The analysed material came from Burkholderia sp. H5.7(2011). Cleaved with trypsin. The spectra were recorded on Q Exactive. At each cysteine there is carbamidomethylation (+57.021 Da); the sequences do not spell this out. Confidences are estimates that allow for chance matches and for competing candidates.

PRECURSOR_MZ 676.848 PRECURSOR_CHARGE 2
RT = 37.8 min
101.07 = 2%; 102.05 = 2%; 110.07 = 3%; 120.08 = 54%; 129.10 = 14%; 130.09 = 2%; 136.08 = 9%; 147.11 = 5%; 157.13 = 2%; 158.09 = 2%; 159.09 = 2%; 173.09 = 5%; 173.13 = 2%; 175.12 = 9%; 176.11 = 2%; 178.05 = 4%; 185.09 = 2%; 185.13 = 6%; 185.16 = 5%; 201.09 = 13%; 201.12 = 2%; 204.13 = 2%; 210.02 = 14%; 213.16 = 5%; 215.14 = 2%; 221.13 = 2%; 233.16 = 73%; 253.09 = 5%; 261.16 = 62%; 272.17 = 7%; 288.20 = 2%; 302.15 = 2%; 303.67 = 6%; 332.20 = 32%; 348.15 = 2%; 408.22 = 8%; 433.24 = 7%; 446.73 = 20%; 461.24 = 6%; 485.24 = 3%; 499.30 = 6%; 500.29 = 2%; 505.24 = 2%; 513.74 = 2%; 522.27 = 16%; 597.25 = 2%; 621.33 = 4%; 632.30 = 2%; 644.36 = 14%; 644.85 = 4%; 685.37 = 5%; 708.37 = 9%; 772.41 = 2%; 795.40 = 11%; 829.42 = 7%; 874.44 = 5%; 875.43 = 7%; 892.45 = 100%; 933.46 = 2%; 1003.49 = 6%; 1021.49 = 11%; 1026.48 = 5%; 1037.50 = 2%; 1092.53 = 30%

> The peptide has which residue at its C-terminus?
Lysine (K).

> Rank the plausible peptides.
FLAEPSSVNFGGK
Confidence: 99%

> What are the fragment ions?
imm(E) 102.05, imm(F) 120.08, y1-H2O 129.10, y1-NH3 130.09, y1 147.11, internal LA-CO 157.13, internal AE-CO 173.09, internal PS 185.09, internal LA 185.13, internal AE 201.09, y2 204.13, a2 233.16, b2 261.16, b3 332.20, y4 408.22, a4 433.24, y9++ 446.73, b4 461.24, internal PSSVN 485.24, y5-NH3 505.24, y5 522.27, y6 621.33, internal PSSVNF 632.30, y7 708.37, y8 795.40, y9-H2O 874.44, y9-NH3 875.43, y9 892.45, y10-H2O 1003.49, y10 1021.49, b10 1092.53